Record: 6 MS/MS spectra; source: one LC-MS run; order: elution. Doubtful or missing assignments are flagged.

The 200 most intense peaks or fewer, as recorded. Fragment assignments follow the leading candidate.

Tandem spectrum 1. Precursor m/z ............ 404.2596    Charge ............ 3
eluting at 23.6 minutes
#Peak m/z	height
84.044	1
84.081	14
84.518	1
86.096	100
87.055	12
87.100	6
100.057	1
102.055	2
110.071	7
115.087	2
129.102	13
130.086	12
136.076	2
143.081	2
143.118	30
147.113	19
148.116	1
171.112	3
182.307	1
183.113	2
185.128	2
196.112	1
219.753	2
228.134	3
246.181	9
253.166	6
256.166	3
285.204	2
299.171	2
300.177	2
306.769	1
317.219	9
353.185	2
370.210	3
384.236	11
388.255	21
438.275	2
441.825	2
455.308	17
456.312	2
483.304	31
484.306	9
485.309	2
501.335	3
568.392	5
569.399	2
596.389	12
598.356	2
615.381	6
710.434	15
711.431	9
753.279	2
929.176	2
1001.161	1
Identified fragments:
K-17 immonium 84.081
L/I immonium 86.096
N immonium 87.055
L/I immonium M+1 87.100
int AA-28 115.087
y1-18 129.102
y1-17 130.086
int AA 143.081
a1 143.118
y1 147.113
y1 M+1 148.116
b1 171.112
int IA 185.128
int LN 228.134
y2 246.181
int IAA 256.166
int NIA 299.171
y3 317.219
int NIAA 370.210
b3 384.236
y4 388.255
a4 455.308
a4 M+1 456.312
b4 483.304
b4 M+1 484.306
b4 M+2 485.309
y5 501.335
a5 568.392
a5 M+1 569.399
b5 596.389
y6-17 598.356
y6 615.381
b6 710.434
b6 M+1 711.431
Putative peptide: (cam)-LRGVLNIAAVK (85%)
PTMs: carbamidomethylation on the N-terminus
Backbone bonds with an ion: 9 of 10

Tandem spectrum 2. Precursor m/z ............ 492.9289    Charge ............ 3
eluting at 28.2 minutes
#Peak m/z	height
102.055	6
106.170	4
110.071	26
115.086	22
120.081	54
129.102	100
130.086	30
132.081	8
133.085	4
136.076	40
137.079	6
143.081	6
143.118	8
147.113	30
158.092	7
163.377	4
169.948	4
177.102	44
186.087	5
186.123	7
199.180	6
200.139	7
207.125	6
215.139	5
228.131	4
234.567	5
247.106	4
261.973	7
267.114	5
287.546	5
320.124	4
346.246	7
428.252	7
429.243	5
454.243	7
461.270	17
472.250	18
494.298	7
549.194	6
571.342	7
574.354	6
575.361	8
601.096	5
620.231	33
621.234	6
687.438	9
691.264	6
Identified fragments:
int AA-28 115.086
F immonium 120.081
y1-18 129.102
y1-17 130.086
int AA 143.081
y1 147.113
int NA-28 158.092
a1 177.102
int NA 186.087
int AK 200.139
b2 320.124
y3 346.246
int LDAK 428.252
y4 461.270
b4 549.194
y5 574.354
b5 620.231
b5 M+1 621.234
y6 687.438
b6 691.264
Putative peptide: (cam)-FDDNAAVILDAKK (70%)

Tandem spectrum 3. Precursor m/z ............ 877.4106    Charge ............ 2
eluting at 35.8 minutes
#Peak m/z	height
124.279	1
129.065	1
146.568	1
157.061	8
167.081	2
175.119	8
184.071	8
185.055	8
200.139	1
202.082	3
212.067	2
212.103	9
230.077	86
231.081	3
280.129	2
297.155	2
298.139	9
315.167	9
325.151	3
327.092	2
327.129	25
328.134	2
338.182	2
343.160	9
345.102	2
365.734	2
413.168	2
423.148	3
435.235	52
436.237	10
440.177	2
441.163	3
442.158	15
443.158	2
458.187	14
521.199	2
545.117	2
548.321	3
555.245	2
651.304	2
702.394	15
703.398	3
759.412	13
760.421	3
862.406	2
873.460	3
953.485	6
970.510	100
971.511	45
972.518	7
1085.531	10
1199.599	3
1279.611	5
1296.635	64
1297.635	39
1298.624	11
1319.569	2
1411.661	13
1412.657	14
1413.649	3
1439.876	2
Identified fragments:
y1 175.119
a2 202.082
b2-18 212.067
int PN 212.103
b2 230.077
b2 M+1 231.081
a3 315.167
b3-18 325.151
int DPN 327.129
int DPN M+1 328.134
y2 338.182
b3 343.160
y3 435.235
y3 M+1 436.237
b4-18 440.177
b4-17 441.163
int DPND 442.158
int DPND M+1 443.158
b4 458.187
y4 548.321
b5 555.245
y6 702.394
y6 M+1 703.398
y7 759.412
y7 M+1 760.421
y8 873.460
y9-17 953.485
y9 970.510
y9 M+1 971.511
y9 M+2 972.518
y10 1085.531
y12-17 1279.611
y12 1296.635
y12 M+1 1297.635
b13 1319.569
y13 1411.661
y13 M+1 1412.657
y13 M+2 1413.649
Putative peptide: NN(deam)IDPNDPNGPGLPYR (75%); else N(deam)NIDPNDPNGPGLPYR (25%)
The doubt is over which residue is modified.

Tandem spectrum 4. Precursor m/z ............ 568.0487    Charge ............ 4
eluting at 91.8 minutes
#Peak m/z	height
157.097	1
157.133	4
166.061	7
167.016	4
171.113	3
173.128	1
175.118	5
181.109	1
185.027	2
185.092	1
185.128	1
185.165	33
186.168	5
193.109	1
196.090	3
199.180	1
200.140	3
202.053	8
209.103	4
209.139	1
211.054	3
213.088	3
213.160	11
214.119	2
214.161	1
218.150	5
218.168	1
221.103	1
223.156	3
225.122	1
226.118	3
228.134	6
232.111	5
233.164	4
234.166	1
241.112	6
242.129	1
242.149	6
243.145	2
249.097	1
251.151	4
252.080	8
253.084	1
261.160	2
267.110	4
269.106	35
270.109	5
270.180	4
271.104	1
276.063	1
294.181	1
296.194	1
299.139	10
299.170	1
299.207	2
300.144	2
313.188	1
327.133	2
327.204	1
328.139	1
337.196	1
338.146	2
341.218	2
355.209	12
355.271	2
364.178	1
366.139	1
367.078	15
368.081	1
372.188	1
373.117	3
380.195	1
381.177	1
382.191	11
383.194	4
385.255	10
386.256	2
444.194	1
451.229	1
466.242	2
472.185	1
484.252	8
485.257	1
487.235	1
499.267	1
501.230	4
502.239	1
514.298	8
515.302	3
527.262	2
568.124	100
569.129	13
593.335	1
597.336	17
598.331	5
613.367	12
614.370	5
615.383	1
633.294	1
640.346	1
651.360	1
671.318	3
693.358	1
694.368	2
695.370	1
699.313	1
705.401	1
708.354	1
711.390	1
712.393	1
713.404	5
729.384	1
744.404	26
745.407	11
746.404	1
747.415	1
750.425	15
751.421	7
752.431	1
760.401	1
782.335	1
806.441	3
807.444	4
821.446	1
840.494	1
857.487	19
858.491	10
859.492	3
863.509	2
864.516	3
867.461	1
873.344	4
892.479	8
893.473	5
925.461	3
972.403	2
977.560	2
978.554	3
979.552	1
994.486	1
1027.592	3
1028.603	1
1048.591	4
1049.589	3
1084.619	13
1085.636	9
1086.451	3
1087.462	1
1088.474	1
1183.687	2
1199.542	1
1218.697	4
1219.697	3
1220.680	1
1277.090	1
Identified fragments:
a2 185.165
a2 M+1 186.168
y2-18 200.140
b2 213.160
int VGG 214.119
b2 M+1 214.161
y2 218.150
int GGI 228.134
y5^2 299.170
a3 299.207
b3 327.204
y3-18 337.196
int EHA 338.146
int GGIL 341.218
y3 355.209
int NKE 372.188
int PDC(cam) 373.117
int LEH 380.195
int LEHA 451.229
y4-18 466.242
int PDC(cam)V 472.185
y4 484.252
y4 M+1 485.257
int NKEE 501.230
y9^2 514.298
int FLEH 527.262
y5 597.336
y6 744.404
y6 M+1 745.407
y6 M+2 746.404
y7 857.487
y7 M+1 858.491
y7 M+2 859.492
b8 925.461
y9 1027.592
y9 M+1 1028.603
y10 1084.619
y11 1183.687
Putative peptide: VINKEEPDC(cam)VGGILFLEHAK picked at isotope +1 (99%)
PTMs: carbamidomethylation on C9
Backbone bonds with an ion: 12 of 19

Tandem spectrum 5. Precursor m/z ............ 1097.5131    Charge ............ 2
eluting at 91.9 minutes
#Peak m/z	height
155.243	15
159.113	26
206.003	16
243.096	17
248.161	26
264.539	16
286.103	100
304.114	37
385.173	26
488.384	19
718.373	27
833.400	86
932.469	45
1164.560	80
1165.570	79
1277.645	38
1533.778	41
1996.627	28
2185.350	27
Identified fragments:
y2 248.161
b3-18 286.103
b3 304.114
b4-18 385.173
y7 718.373
y8 833.400
y9 932.469
y11 1164.560
y11 M+1 1165.570
y12 1277.645
Putative peptide: TDSVSDGPSALTMVN(deam)GGQDLTK (90%)
PTMs: deamidation on N15
Backbone bonds with an ion: 7 of 21

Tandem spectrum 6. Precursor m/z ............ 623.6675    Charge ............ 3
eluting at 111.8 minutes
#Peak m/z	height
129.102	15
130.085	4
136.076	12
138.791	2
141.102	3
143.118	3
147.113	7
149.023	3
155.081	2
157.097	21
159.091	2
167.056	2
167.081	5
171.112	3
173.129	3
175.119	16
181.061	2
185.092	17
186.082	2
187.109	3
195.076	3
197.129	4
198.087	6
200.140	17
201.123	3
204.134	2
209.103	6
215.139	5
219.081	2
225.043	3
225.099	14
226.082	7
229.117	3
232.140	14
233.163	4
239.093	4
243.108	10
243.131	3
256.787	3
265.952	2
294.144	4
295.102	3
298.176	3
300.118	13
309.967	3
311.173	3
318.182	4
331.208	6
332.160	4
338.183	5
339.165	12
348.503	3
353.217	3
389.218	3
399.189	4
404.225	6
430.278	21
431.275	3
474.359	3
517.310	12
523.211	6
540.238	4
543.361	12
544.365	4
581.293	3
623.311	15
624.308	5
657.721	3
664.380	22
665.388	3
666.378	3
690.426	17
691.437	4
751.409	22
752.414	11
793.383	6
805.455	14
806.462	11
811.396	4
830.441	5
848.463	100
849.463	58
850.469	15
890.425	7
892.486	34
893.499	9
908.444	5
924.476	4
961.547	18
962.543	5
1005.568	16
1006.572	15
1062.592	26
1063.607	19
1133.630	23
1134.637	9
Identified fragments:
a2 157.097
b2-18 167.081
int SL-28 173.129
y1 175.119
b2 185.092
int VS 187.109
int TL-18 197.129
int SL 201.123
int HA 209.103
int TL 215.139
int LPS 298.176
b3 300.118
int PSF 332.160
int SLH 338.183
b4 399.189
y3 404.225
y4 517.310
b6-18 581.293
y5 664.380
y5 M+1 665.388
y6 751.409
y6 M+1 752.414
y7 848.463
y7 M+1 849.463
y7 M+2 850.469
b9 908.444
y8 961.547
y8 M+1 962.543
y9 1062.592
y10 1133.630
y10 M+1 1134.637
Putative peptide: PSDVSLHATLPSFITQR (99%)
PTMs: none
Backbone bonds with an ion: 12 of 16

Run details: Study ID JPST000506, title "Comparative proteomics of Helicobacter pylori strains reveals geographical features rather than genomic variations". Sample conditions: organism: Helicobacter pylori. Enzyme used for proteolysis: trypsin.